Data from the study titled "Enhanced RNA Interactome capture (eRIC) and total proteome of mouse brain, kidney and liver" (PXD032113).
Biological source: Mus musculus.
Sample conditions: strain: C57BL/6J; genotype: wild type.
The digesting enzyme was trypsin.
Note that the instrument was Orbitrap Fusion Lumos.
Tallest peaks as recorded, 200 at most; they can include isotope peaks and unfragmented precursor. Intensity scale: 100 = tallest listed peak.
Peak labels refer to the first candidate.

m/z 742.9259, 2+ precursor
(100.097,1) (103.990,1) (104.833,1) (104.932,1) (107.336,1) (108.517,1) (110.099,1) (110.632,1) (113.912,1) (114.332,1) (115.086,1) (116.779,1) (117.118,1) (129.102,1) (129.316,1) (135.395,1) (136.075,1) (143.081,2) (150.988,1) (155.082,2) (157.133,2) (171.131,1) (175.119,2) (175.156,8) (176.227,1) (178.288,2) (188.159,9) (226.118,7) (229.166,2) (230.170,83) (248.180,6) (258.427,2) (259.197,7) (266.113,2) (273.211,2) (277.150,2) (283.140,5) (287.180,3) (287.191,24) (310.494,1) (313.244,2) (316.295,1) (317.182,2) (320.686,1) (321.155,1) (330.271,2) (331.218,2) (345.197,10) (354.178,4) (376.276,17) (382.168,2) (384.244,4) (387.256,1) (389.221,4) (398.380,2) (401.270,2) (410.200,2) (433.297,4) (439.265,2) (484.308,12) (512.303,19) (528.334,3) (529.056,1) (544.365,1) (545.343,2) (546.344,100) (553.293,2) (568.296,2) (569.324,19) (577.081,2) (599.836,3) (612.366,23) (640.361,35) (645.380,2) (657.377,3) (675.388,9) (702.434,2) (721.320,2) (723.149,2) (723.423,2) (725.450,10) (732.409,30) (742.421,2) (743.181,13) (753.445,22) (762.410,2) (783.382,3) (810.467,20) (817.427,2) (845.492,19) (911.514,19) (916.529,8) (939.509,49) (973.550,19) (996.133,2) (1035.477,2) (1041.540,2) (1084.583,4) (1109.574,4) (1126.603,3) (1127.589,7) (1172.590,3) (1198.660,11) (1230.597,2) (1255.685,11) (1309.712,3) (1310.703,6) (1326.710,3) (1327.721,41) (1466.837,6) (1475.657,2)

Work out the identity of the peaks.
226.118 [PQ internal], 230.170 [whole tag], 259.197 [a1], 283.140 [PQG internal], 287.191 [b1], 354.178 [PQGA internal], 376.276 [y1], 384.244 [b2], 433.297 [y2], 484.308 [a3], 512.303 [b3], 528.334 [y3-H2O], 546.344 [y3], 569.324 [b4], 599.836 [y10²⁺], 612.366 [a5], 640.361 [b5], 657.377 [y4-H2O], 675.388 [y4], 725.450 [a6], 732.409 [y5], 753.445 [b6], 810.467 [b7], 845.492 [y6], 911.514 [a8], 916.529 [y7], 939.509 [b8], 973.550 [y8], 1084.583 [y9-NH3], 1109.574 [b10], 1198.660 [y10]

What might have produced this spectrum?
1. [+229.1629]-GPQGALGEP[+15.9949]GK[+229.1629] (fairly confident)

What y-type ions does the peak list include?
y1, y2, y3, y4, y5, y6, y7, y8 and y10.

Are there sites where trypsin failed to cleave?
No missed cleavages.

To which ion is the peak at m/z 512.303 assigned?
The signal at m/z 512.303 is annotated b3: the first 3 residues (GPQ), charge 1+.

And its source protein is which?
Collagen alpha-2(VI) chain (Col6a2, Q02788), residues 490 to 500.